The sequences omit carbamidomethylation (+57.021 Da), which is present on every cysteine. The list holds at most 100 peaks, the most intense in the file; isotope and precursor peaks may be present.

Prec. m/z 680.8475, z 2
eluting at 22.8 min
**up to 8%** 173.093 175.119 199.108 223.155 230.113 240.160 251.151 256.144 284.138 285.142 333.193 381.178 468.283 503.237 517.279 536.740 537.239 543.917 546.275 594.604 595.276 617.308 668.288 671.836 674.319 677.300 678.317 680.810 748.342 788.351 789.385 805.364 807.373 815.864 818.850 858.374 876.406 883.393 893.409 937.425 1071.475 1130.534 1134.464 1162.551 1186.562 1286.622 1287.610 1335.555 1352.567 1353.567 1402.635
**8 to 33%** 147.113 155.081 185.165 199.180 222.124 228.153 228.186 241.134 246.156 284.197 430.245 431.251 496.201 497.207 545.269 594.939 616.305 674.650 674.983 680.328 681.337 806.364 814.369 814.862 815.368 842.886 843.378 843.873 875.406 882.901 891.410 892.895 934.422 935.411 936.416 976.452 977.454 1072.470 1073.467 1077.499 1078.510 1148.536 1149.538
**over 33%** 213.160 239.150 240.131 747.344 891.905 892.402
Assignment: VLATTQMAPSDAR (firm, 99%)
Chemical formula: C56H97N17O20S; Calculated monoisotopic mass: 1359.6816 Da; Precursor mass error: -0.9 ppm; Matched intensity: 29%; Bonds covered: 9 of 12; Precursor neutral mass: 1359.680 Da; Residues the ladder does not order: V1-L2, P9-D11
Matched peaks:
mz,ion
175.119,y1
185.165,a2
213.160,b2
246.156,y2
284.197,b3
468.283,b5-H2O
545.269,y5
546.275,y5 isotope
616.305,y6
617.308,y6 isotope
747.344,y7
748.342,y7 isotope
858.374,y8-NH3
875.406,y8
876.406,y8 isotope
976.452,y9
977.454,y9 isotope
1077.499,y10
1078.510,y10 isotope
1130.534,y11-H2O
1148.536,y11
1149.538,y11 isotope
Probably co-isolated: QKPGPEDTLHEQCSPWK (3+, m/z 679.65): y1 147.113, y2 333.193, y3 430.245, y4 517.279, y6 805.364, y8 1071.475

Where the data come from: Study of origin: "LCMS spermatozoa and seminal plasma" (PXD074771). The sample derives from Equus caballus. Ejaculates separated into seminal plasma and sperm pellet; proteins digested and analysed by Vanquish nanoLC with Orbitrap Exploris 240 in DDA mode; Sequest HT search against horse UniProt proteome, 1% FDR. The sample: material: seminal plasma. Enzyme: trypsin. The spectra were recorded with HCD fragmentation.